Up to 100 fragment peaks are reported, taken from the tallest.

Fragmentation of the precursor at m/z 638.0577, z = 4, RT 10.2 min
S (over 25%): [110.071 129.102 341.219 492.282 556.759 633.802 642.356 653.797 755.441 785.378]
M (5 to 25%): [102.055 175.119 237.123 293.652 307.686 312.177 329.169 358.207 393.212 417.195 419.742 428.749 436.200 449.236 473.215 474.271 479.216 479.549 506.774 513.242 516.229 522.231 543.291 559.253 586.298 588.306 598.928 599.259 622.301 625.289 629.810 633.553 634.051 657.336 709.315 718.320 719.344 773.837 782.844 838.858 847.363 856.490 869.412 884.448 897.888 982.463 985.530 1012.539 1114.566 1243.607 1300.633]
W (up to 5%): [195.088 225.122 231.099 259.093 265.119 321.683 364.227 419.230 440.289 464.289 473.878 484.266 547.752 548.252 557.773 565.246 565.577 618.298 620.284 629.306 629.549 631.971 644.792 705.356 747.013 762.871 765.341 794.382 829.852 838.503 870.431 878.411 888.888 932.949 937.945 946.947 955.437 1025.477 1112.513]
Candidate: GTRIDVLTEEEGHSGSSHAHHHR, probability 99%
PTMs: none
Chemical formula: C104H161N39O37
Calculated monoisotopic mass: 2548.1916 Da
Matched intensity: 63%
From protein: Pyridinium-3,5-bisthiocarboxylic acid mononucleotide nickel insertion protein (larC, B2ULM9)
Residues: 58-80
Fragment assignments:
102.06	E immonium
110.07	H immonium
175.12	y1
195.09	int GH
225.12	y3²⁺
231.10	int TE
259.09	int EE
293.65	y4²⁺
312.18	y2
321.68	b6²⁺
329.17	y5²⁺
417.20	y11³⁺
419.74	b8-H2O²⁺
428.75	b8²⁺
436.20	y12³⁺
449.24	y3
479.22	y13³⁺
479.55	y13³⁺ isotope
484.27	b9-H2O²⁺
513.24	y9²⁺
522.23	y14³⁺
543.29	b5
547.75	y10-H2O²⁺
548.25	y10-NH3²⁺
556.76	y10²⁺
565.25	y15³⁺
565.58	y15³⁺ isotope
586.30	y4
598.93	y16³⁺
599.26	y16³⁺ isotope
625.29	y11²⁺
633.55	parent-H2O⁴⁺
633.80	parent-NH3⁴⁺
634.05	parent-NH3⁴⁺ isotope
642.36	b6
644.79	y12-H2O²⁺
653.80	y12²⁺
657.34	y5
709.32	y13-H2O²⁺
718.32	y13²⁺
719.34	b13²⁺
755.44	b7
762.87	b14²⁺
773.84	y14-H2O²⁺
782.84	y14²⁺
794.38	y6
838.86	y15-NH3²⁺
847.36	y15²⁺
856.49	b8
869.41	b17-H2O²⁺
878.41	b17²⁺
888.89	y16-H2O²⁺
897.89	y16²⁺
937.95	b18-H2O²⁺
946.95	b18²⁺
982.46	b19²⁺
985.53	b9
1025.48	y9
1112.51	y10
1114.57	b10
1243.61	b11
1300.63	b12
Likely co-fragmented peptide: TYKVPENSPGGK [z=2] - b2 265.12, y4 358.21, b3 393.21, b4 492.28, y8 785.38, y9 884.45, y10 1012.54

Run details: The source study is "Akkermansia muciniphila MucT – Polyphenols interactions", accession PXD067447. Species sampled: Akkermansia muciniphila ATCC BAA-835. Protease for the digest: trypsin. The instrument in this experiment was Orbitrap Exploris 480; ions were fragmented by HCD.